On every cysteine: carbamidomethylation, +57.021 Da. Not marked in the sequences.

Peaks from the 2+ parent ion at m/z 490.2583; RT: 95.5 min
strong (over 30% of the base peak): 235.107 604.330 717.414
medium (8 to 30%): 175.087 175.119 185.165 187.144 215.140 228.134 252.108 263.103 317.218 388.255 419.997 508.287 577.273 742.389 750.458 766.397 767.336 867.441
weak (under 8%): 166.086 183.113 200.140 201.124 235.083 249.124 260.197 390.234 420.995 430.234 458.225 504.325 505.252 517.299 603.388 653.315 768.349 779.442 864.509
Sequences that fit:
  DFISEAGLK - confident
Modified residues: none; Chemical formula: C44H70N10O15; Mass error: -0.2 ppm; Share of listed intensity explained: 51%; Cleavages seen: 6 of 8; Protein: Glycolate oxidase iron-sulfur subunit (glpC, O67558); Taxon: Aquifex aeolicus; Measured neutral mass: 978.502 Da; Order not fixed by the main ion series: D1-F2, L8-K9
Interpreted peaks: {"183.113": "int(IS-18)", "201.124": "int(IS)", "235.107": "a(2)", "260.197": "y(2)", "263.103": "b(2)", "317.218": "y(3)", "388.255": "y(4)", "517.299": "y(5)", "604.330": "y(6)", "717.414": "y(7)"}

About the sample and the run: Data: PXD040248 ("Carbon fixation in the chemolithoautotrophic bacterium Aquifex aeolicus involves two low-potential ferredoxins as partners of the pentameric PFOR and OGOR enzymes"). Source organism: Aquifex aeolicus. Sample details: strain: VF5; material: cells; medium: SME mineral medium with thiosulfate under H2/CO2; time: late exponential phase; extract: total protein extract (5% SDS), S-Trap digestion. Digestion protease: trypsin. Which instrument and fragmentation? Q Exactive and HCD.